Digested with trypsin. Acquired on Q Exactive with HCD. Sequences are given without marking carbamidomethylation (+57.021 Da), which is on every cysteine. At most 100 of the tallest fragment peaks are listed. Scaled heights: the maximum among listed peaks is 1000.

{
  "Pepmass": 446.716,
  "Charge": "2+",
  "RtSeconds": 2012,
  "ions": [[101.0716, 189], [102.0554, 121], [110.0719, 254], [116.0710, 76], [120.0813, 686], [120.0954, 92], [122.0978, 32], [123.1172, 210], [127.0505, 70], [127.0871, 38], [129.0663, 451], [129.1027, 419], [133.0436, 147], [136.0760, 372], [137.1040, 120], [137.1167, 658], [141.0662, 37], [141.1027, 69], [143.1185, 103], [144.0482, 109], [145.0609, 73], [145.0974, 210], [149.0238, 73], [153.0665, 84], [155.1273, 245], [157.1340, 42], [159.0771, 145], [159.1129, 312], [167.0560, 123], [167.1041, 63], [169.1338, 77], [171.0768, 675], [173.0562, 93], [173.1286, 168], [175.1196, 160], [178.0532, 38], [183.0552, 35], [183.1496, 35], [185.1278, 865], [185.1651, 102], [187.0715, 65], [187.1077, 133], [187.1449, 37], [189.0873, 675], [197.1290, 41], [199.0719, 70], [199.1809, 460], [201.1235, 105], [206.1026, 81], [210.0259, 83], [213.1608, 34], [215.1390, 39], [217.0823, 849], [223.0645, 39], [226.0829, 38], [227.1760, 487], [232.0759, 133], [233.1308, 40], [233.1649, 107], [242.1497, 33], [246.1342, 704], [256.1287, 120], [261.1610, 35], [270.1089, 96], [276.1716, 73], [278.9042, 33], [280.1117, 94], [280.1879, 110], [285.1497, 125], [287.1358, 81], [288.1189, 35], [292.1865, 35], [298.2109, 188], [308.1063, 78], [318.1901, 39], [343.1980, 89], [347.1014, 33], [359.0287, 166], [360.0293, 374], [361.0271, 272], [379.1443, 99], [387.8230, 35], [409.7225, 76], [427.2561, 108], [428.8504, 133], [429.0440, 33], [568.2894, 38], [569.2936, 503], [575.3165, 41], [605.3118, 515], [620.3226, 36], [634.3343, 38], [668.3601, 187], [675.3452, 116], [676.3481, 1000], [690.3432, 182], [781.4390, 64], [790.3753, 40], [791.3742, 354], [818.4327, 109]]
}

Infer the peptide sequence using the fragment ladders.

Since the precursor at m/z 446.716 has charge 2+, its neutral mass is 891.417 Da.

With water plus a proton (19.018) as the starting point, the y ladder from the C-terminus reads:
y1 185.1278: +166.1100 = R(+10.01)
y2 298.2109: +113.0831 = L/I
y4 605.3118: +307.1009 = tentatively C(+57.02) + F, order unknown
y5 676.3481: +71.0363 = A
y6 791.3742: +115.0261 = D
Delta mass, final y ion to intact peptide (MH+): 101.05 = T

b series, reading in from the N-terminus, initial value a proton (1.007):
b2 217.0823: +216.0750 = tentatively D + T, or E + S, order unknown
b3 288.1189: +71.0366 = A

What the steps support is TDA<307.1009>LR(+10); they leave the rest open. Any L could be I.

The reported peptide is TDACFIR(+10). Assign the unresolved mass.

- C(cam)F: calculated 307.099, observed 307.1009
Calculated mass 891.415 Da; observed 891.417 Da.

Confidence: 98%
Annotated peaks:
- imm. F, 120.0813
- imm. C(cam), 133.0436
- y1, 185.1278
- a2, 189.0873
- b2-H2O, 199.0719
- b2, 217.0823
- b3-H2O, 270.1089
- b3, 288.1189
- y2, 298.2109
- internal DAC, 347.1014
- internal ACF, 379.1443
- y4, 605.3118
- y5, 676.3481
- y6, 791.3742